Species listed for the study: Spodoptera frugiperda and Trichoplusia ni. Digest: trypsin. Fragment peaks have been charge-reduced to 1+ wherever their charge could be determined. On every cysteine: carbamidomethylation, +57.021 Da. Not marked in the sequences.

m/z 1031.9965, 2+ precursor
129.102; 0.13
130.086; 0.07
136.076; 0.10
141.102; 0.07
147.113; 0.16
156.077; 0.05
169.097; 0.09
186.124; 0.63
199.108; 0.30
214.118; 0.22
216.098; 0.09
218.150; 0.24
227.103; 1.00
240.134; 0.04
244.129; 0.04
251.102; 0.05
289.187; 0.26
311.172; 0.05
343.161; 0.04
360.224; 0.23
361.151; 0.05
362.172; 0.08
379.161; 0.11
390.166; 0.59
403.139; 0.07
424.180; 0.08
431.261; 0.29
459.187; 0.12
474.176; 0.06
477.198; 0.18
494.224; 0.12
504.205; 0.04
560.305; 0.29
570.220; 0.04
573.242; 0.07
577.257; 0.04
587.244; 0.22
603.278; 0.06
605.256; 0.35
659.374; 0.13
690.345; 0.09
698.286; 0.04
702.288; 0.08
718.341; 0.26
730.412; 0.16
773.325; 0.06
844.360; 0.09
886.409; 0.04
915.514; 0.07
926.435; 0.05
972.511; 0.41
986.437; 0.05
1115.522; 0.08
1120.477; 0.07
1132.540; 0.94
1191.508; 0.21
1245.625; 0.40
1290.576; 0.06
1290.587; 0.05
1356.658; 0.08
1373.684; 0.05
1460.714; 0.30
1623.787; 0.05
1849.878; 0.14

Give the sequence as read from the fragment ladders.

Given a precursor m/z of 1031.9965 and a charge of 2+, the neutral mass equals 2061.978 Da.

y series, read from the C-terminus, beginning at water plus a proton (19.018):
y1 147.113: +128.095 = K
y2 218.150: +71.037 = A
y3 289.187: +71.037 = A
y4 360.224: +71.037 = A
y5 431.261: +71.037 = A
y6 560.305: +129.044 = E
y7 659.374: +99.069 = V
y8 730.412: +71.038 = A
y ion 972.511: +242.099 = a gap consistent with N + Q
y ion 1132.540: +160.029 = C(+57.02)
y ion 1245.625: +113.085 = L/I
y ion 1373.684: +128.059 = Q
y ion 1460.714: +87.030 = S
y ion 1623.787: +163.073 = Y
y ion 1849.878: +226.091 = a gap consistent with E + P
Interval from the last y ion to the full peptide (MH+): 213.11 = a gap consistent with G + R, or N + V

In the b series, reading runs from the N-terminus and begins at a proton (1.007):
b2 214.118: +213.111 = a gap consistent with G + R, or N + V
b3 311.172: +97.054 = P
b5 603.278: +292.106 = a gap consistent with E + Y

Across the two ladders, b 311.172 to the complement of y 1623.787: 129.03 = E

Sequence with mass gaps: <213.111>PEYSQLC<242.099>AVEAAAAK. L = Leu or Ile.

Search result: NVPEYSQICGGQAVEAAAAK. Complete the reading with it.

The gap of 213.111 is NV, calculated 213.111.
The gap of 242.099 is GGQ, calculated 242.102.
Calculated mass 2061.979 Da; observed 2061.978 Da.

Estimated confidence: confident, 99%
Interpreted peaks: y1-18 (129.102); y1-17 (130.086); imm Y (136.076); y1 (147.113); a2 (186.124); internal PE-28 (199.108); b2 (214.118); internal SQ (216.098); y2 (218.150); internal PE (227.103); internal YS (251.102); y3 (289.187); b3 (311.172); internal EAAA (343.161); y4 (360.224); internal YSQ-18 (361.151); internal YSQ (379.161); internal PEY (390.166); internal CGGQ (403.139); y5 (431.261); internal PEYS (477.198); y6 (560.305); b5 (603.278); internal PEYSQ (605.256); y7 (659.374); internal PEYSQI (718.341); y8 (730.412); y11 (972.511); y12-17 (1115.522); y12 (1132.540); y13 (1245.625); y14-17 (1356.658); y14 (1373.684); y15 (1460.714); y16 (1623.787); y18 (1849.878)